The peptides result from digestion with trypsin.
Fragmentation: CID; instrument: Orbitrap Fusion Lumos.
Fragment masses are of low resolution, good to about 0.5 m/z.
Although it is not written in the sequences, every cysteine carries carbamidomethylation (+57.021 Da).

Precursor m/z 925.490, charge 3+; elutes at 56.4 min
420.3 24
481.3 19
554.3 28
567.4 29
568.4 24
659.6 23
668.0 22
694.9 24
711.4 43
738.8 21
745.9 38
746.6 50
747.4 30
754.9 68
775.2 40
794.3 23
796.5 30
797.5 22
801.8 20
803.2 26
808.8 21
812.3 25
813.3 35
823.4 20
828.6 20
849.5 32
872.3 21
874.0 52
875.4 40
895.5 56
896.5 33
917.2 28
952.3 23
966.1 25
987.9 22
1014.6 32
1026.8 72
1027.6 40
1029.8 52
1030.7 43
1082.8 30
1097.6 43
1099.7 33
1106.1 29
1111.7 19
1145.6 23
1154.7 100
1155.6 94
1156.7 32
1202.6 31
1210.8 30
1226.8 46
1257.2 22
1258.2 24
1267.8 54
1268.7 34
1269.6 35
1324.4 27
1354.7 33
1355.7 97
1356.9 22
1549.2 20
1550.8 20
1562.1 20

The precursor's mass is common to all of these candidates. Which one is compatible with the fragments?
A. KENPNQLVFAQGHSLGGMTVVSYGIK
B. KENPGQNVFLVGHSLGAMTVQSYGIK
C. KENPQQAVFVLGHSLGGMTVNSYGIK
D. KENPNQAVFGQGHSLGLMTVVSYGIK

Answer: B, KENPGQNVFLVGHSLGAMTVQSYGIK. b and y ions matched in the spectrum: 7 for A, 16 for B, 5 for C and 7 for D.

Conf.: 0.90
Peak assignments: y5 = 567.4, y14(2+) = 746.6, y15(2+) = 775.2, b8-18 = 849.5, b17(2+) = 875.4, y8 = 895.5, y8 isotope = 896.5, b9 = 1014.6, y9 = 1026.8, y9 isotope = 1027.6, y10 = 1097.6, y11 = 1154.7, y23(2+) = 1202.6, b11 = 1226.8, b24(2+) = 1258.2, y12 = 1267.8, y12 isotope = 1268.7, y13 = 1354.7